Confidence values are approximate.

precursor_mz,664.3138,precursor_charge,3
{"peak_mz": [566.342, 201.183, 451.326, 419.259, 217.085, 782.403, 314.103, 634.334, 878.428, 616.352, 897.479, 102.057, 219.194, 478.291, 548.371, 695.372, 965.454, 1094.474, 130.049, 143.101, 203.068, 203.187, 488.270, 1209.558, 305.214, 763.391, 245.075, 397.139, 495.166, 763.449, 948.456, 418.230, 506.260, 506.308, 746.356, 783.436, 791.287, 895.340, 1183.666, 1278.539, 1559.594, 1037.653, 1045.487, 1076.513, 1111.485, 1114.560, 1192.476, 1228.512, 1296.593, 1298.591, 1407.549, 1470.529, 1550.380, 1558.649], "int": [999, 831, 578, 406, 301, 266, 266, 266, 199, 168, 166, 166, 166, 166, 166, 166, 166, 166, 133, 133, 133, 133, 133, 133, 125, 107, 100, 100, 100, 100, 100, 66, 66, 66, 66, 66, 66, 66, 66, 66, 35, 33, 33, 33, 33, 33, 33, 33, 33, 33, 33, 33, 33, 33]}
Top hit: [iTRAQ8plex]-NSQEDSEDSEDK[iTRAQ8plex]
Certainty: 0.99
Modifications: an iTRAQ 8-plex tag on the N-terminus and an iTRAQ 8-plex tag on K12 | Molecular formula: C65[13C]14H127N21[15N]2O36 | Precursor error: -1.4 ppm | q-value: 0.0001 | Protein: Nuclear ubiquitous casein and cyclin-dependent kinase substrate 1 (NUCKS1, Q9H1E3) | Organism: Homo sapiens | Observed mass: 1989.920 Da | Order not shown by the fragments: S2-Q3, D8-E10
Peak labels:
y1: 451.326
y2: 566.342
b1: 419.259
b3: 634.334
b4: 763.391
b5: 878.428
b6: 965.454
b7: 1094.474
b2-H2O: 488.270
b4-NH3: 746.356
b8-NH3: 1192.476
b9-H2O: 1278.539
a2: 478.291
int(DS): 203.068
int(SE): 217.085
intact tag: 305.214

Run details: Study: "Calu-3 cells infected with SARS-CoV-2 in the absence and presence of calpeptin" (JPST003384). The origin of the sample is Homo sapiens. The sample: strain: Calu-3; material: cells. The proteins had been digested by trypsin. Instrument for these spectra: TripleTOF 5600.